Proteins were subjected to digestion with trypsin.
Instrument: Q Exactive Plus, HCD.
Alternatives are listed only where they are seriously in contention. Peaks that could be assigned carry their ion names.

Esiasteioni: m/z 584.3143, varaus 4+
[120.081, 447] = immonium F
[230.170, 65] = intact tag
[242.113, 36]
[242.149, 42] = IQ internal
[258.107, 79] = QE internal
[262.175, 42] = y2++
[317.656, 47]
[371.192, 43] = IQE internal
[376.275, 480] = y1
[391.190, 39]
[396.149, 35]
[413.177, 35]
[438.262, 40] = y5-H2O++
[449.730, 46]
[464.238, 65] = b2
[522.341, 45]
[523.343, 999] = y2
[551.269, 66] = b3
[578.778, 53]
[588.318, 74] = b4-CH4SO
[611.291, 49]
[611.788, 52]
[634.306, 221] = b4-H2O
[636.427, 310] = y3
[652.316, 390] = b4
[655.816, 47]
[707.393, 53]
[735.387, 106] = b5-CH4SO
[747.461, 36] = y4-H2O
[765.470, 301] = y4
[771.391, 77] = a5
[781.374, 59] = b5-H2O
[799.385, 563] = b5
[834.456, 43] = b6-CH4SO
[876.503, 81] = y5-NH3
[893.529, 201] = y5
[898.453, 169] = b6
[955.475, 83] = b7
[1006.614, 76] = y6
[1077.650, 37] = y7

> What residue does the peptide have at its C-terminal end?
That is lysine (K).

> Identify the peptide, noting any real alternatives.
(tmt)-M(ox)SSTFVGNSTAIQELFK(tmt)
Conf.: almost certain
Other candidates: -

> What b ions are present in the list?
b2, b3, b4, b5, b6 and b7.